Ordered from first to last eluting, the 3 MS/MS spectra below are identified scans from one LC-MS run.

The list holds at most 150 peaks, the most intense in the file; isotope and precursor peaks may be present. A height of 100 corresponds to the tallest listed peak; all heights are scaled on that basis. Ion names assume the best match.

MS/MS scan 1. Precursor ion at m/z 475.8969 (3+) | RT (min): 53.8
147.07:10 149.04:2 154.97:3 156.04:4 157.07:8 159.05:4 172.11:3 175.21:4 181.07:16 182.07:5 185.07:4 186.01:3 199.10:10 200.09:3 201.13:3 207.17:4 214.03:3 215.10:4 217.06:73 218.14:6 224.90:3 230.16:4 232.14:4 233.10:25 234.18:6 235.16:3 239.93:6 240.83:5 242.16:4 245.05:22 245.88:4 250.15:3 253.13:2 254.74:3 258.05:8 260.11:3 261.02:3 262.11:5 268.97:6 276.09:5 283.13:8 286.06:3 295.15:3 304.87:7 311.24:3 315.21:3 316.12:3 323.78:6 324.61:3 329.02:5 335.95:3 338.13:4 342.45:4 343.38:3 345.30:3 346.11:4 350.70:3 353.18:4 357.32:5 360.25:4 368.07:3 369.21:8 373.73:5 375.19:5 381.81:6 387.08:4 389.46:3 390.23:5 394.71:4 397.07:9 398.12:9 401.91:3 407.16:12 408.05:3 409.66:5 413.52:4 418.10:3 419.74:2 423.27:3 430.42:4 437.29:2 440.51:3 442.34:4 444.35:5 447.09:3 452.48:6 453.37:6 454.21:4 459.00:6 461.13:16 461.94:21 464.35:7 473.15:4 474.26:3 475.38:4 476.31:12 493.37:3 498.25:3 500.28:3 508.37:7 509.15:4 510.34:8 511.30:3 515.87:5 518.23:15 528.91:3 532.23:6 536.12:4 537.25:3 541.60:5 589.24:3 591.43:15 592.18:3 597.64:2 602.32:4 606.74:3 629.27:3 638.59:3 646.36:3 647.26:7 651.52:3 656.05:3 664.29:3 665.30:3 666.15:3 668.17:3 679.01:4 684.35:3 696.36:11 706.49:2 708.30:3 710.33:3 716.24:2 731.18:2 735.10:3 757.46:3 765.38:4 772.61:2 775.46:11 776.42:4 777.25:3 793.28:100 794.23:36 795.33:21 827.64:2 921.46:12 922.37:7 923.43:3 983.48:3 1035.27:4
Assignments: {"147.07": "y1 +K", "276.09": "y2 +E", "407.16": "y3 +M", "696.36": "y6 +GMT", "793.28": "y7 +P", "397.07": "y7^2+", "921.46": "y8 +K", "461.13": "y8^2+", "518.23": "y9^2+ +I", "591.43": "y10^2+ +F", "245.05": "b2 +DE", "510.34": "b9^2+", "217.06": "a2", "408.05": "y3 isotope", "794.23": "y7 isotope", "922.37": "y8 isotope"}
Peptide candidates:
* DEFIKPGMTMEK - 99%
Mods: none
Formula: C62H100N14O20S2
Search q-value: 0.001
Neutral mass: 1424.669 Da

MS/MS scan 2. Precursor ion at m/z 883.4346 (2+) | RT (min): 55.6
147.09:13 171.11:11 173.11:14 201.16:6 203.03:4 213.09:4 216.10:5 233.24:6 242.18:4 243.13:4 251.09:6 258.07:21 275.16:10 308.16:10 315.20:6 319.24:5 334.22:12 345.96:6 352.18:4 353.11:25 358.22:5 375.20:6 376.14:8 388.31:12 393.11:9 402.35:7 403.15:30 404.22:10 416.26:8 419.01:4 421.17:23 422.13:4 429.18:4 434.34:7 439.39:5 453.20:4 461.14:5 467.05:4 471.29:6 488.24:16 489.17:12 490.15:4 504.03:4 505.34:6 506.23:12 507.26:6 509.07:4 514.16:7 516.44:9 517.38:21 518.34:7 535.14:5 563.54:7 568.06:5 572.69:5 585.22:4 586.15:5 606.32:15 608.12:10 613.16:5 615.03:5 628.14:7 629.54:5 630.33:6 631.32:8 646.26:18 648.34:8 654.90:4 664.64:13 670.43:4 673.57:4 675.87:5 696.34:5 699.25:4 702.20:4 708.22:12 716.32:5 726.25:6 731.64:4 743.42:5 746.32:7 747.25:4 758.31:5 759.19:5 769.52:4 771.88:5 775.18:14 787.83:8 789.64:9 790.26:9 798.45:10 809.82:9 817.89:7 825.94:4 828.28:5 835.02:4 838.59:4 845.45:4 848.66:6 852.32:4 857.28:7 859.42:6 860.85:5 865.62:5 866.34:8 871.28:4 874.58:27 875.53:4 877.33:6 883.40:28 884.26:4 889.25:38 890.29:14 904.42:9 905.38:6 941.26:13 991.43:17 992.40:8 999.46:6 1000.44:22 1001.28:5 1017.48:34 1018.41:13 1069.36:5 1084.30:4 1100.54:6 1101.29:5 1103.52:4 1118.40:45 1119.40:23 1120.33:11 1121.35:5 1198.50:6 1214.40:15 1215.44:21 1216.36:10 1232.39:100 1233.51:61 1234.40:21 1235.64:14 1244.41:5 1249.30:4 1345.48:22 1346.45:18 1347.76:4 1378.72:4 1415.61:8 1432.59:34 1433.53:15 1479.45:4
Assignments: {"147.09": "y1 +K", "275.16": "y2 +Q", "388.31": "y3 +L", "517.38": "y4 +E", "646.26": "y5 +E", "775.18": "y6 +E", "889.25": "y7 +N", "1017.48": "y8 +Q", "1118.40": "y9 +T", "1232.39": "y10 +N", "1345.48": "y11 +I", "1432.59": "y12 +S", "798.45": "y13^2+ +Y", "171.11": "b2 +LG", "334.22": "b3 +Y", "421.17": "b4 +S", "648.34": "b6 +IN", "877.33": "b8 +TQ", "991.43": "b9 +N", "258.07": "y2-17", "758.31": "y6-17", "871.28": "y7-18", "999.46": "y8-18", "1000.44": "y8-17", "1100.54": "y9-18", "1214.40": "y10-18", "1215.44": "y10-17", "1415.61": "y12-17", "403.15": "b4-18", "630.33": "b6-18", "631.32": "b6-17", "859.42": "b8-18", "1103.52": "b10-17", "393.11": "a4", "506.23": "a5", "874.58": "parent-18^2+", "404.22": "b4-18 isotope", "422.13": "b4 isotope", "518.34": "y4 isotope", "890.29": "y7 isotope", "992.40": "b9 isotope", "1001.28": "y8-17 isotope", "1018.41": "y8 isotope", "1119.40": "y9 isotope", "1216.36": "y10-17 isotope", "1233.51": "y10 isotope", "1346.45": "y11 isotope", "1433.53": "y12 isotope"}
Peptide candidates:
* LGYSINTQNEEELQK - 99%
Mods: none
Formula: C75H120N20O29
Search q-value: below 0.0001
Neutral mass: 1764.855 Da

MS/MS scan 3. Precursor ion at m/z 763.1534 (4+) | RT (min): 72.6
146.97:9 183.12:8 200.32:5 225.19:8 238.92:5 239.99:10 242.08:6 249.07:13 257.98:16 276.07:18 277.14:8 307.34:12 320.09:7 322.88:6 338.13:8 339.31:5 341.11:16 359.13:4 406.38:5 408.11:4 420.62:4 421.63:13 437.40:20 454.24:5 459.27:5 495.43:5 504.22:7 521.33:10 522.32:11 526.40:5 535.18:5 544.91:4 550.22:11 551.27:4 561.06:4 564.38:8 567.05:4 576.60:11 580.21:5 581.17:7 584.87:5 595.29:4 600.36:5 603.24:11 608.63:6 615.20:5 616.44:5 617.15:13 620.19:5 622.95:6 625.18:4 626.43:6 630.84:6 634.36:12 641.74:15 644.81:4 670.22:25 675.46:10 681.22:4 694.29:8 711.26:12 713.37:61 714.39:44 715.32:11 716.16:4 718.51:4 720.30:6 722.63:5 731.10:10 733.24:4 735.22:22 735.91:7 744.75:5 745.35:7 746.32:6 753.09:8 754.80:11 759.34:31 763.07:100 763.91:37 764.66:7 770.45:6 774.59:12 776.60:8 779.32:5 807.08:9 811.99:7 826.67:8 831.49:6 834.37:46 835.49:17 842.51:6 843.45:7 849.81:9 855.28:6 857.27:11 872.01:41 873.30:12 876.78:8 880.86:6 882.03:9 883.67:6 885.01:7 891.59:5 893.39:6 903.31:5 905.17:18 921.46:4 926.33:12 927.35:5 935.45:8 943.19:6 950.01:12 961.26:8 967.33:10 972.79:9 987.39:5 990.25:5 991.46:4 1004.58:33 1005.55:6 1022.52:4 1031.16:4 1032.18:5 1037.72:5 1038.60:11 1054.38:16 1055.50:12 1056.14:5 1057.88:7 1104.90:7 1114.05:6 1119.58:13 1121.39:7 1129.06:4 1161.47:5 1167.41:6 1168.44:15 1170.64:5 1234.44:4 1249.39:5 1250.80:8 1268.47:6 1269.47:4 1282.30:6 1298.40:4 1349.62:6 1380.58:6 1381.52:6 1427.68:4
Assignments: {"146.97": "y1 +K", "276.07": "y2 +E", "504.22": "y4 +VE", "617.15": "y5 +I", "842.51": "y7 +KP", "1380.58": "y11", "1004.58": "y17^2+", "670.22": "y17^3+", "1250.80": "y21^2+", "834.37": "y21^3+", "872.01": "y22^3+ +L", "338.13": "b3 +ISH", "437.40": "b4 +V", "550.22": "b5 +L", "885.01": "b16^2+", "1031.16": "b18^2+ +EY", "1168.44": "b20^2+ +FK", "320.09": "b3-18", "551.27": "b5 isotope", "1381.52": "y11 isotope"}
Peptide candidates:
* ISHVLPEEHPTNTTLVEYFKPIVEEK - 99%
Mods: none
Formula: C140H217N33O43
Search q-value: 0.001
Neutral mass: 3048.584 Da

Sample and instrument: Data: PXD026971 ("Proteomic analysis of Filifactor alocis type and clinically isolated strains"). Sample from Filifactor alocis. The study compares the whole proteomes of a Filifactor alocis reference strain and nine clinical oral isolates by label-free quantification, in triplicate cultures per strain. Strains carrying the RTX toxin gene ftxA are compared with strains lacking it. Sample conditions: material: cells; medium: fastidious anaerobe agar; time: 3 days; extract: tryptic digest (PreOmics iST). Protease for the digest: trypsin. MS/MS on Orbitrap Fusion, fragmentation by HCD. MS2 resolution: low (0.5 m/z tolerance).